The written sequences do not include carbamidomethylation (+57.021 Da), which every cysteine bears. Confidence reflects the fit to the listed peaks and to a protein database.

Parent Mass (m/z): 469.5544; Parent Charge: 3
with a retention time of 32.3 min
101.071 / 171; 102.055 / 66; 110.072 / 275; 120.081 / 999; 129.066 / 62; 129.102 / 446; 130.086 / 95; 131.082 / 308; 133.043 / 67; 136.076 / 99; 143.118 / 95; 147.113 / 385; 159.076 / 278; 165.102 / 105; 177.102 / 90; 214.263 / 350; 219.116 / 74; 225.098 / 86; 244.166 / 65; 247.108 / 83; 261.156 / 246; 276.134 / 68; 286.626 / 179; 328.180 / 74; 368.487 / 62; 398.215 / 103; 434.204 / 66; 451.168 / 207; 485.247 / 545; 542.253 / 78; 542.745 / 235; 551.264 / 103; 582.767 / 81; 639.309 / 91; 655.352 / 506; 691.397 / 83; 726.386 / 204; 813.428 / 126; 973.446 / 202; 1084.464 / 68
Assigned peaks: 147.11 [y1 +K]; 261.16 [y2 +N]; 131.08 [y2++]; 398.22 [y3 +H]; 485.25 [y4 +S]; 655.35 [y6 +GI]; 328.18 [y6++]; 726.39 [y7 +A]; 813.43 [y8 +S]; 973.45 [y9 +C]; 551.26 [y10++ +Q]; 159.08 [b2 +TG]; 434.20 [b4 +FQ]; 129.10 [y1-H2O]; 130.09 [y1-NH3]; 542.25 [y10-H2O++]; 542.75 [y10-NH3++]; 129.07 [internal-AG]; 225.10 [internal-SH]; 276.13 [internal-FQ]; 101.07 [Q immonium]; 110.07 [H immonium]; 120.08 [F immonium]; 133.04 [C(cam) immonium]
Putative peptide: TGFQCSAGISHNK
Posterior probability: 99%
Elemental formula: C58H91N19O20S
Error: +0.4 ppm
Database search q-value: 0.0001
Protein: DNA polymerase eta (Polh, Q9JJN0)
Location: 207-219
Order not shown by the fragments: T1-G2, G8-I9

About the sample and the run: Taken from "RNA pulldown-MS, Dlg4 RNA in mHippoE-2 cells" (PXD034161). Origin (species): Mus musculus. The study seeks RNA-binding proteins that prefer m6A-modified RNA, using a biotinylated RNA bait from a known m6A site in the Dlg4 (PSD-95) mRNA 3'-UTR. Lysates of a mouse hippocampal cell line were pulled down with m6A-RNA, unmodified A-RNA or no RNA, and the eluates were compared by proteomics. Sample details: strain: mHippoE-2; material: hippocampal cell line lysate; extract: RNA pulldown, streptavidin-agarose, biotin elution. The digesting enzyme was trypsin. Analysis was carried out on Q Exactive HF.